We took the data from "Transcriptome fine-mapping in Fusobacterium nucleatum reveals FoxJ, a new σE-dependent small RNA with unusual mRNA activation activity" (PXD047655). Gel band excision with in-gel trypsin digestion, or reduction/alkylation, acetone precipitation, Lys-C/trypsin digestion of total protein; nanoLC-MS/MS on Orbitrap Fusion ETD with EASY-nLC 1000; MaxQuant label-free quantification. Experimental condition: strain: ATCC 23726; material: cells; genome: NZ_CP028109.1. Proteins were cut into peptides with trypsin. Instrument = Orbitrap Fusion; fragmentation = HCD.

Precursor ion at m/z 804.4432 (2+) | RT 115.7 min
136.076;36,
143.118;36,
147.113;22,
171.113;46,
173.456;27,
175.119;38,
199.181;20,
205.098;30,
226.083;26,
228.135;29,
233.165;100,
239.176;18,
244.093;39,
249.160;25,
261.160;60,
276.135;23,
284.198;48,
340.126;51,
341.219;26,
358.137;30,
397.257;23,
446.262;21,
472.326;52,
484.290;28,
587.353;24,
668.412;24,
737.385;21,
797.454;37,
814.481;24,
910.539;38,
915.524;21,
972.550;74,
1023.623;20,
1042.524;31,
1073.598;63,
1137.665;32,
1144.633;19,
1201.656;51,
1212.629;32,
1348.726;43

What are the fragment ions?
147.113 = y1 +K; 397.257 = y3 +HI; 484.290 = y4 +S; 668.412 = y6 +AL; 797.454 = y7 +E; 910.539 = y8 +L; 1023.623 = y9 +L; 1137.665 = y10 +N; 244.093 = b2 +EN; 358.137 = b3 +N; 226.083 = b2-18; 340.126 = b3-18; 341.219 = internal LNL

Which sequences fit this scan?
ENNLNLLEALSHIK
ID confidence: 99%

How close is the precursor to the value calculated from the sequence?
theoretical_mz=804.4412; error=+2.5 ppm.

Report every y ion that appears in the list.
y1, y3, y4, y6, y7, y8, y9 and y10.